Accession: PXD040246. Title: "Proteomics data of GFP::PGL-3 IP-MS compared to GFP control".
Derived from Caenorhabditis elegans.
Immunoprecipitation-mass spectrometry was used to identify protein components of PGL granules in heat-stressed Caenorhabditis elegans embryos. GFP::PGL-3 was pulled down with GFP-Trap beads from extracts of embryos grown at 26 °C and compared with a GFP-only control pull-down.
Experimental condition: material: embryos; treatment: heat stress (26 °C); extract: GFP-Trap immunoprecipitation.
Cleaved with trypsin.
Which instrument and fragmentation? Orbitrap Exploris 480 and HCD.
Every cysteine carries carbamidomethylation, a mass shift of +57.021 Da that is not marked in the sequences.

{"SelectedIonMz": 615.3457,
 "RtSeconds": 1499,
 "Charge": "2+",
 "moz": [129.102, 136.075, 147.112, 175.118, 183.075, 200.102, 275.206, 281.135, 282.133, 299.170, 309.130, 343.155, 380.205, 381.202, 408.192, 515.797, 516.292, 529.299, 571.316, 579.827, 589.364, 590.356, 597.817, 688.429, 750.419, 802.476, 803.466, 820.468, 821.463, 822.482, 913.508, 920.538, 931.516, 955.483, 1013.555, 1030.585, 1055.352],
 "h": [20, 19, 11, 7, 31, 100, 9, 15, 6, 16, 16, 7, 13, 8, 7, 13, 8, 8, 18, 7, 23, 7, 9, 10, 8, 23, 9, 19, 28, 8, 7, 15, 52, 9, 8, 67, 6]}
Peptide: AQVENVSNIKK - almost certain
Molecular formula: C52H92N16O18
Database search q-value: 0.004
Source protein: Alpha-1,4 glucan phosphorylase (pygl-1, Q9N5U1)
Residues: 54-64
Species: Caenorhabditis elegans
Precursor neutral mass: 1228.677 Da
Peptide ends: one end was not made by the enzyme
Stretches of unproven order: S7-I9
Identified fragments: b2 at 200.10; y9 at 1030.59; y8 at 931.52; b2-NH3 at 183.08; y7 at 802.48; y5 at 589.36; y1-H2O at 129.10; y10-NH3²⁺ at 571.32; b3 at 299.17; y9²⁺ at 515.80; y1 at 147.11; y6 at 688.43; b9 at 955.48; y2 at 275.21; y9-NH3 at 1013.56; y10²⁺ at 579.83; y8-H2O at 913.51